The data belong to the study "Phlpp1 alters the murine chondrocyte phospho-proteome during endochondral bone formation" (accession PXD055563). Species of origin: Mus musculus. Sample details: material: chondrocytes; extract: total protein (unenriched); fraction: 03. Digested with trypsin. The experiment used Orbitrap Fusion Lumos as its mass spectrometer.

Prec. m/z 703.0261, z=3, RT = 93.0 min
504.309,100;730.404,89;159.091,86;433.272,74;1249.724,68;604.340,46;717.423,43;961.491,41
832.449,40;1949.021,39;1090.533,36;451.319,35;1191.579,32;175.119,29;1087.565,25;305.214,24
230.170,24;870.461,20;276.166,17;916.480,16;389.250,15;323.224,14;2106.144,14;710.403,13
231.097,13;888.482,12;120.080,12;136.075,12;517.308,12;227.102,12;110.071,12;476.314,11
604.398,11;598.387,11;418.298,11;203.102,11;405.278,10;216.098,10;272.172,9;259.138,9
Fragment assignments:
159.091,imm. W
175.119,y1
203.102,internal TE-28
216.098,internal SQ
227.102,internal PE
231.097,internal TE
259.138,y2-17
276.166,y2
305.214,whole tag
389.250,y3
405.278,a1
433.272,b1
476.314,a2
504.309,b2
517.308,y4
604.340,y5
717.423,y6
730.404,b4
832.449,y7
888.482,a5
916.480,b5
961.491,y8
1090.533,y9
1191.579,y10
Best match: [TMTpro]-QAPEWTEEDLSQLTR, probability 99%
Modified residues: a TMTpro tag on the N-terminus; Molecular formula: C85[13C]7H144N22[15N]2O32; Precursor error: +0.5 ppm; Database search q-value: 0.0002; Source protein: DnaJ homolog subfamily C member 1 (Dnajc1, Q61712); Organism: Mus musculus; Order taken from the database: P3-E4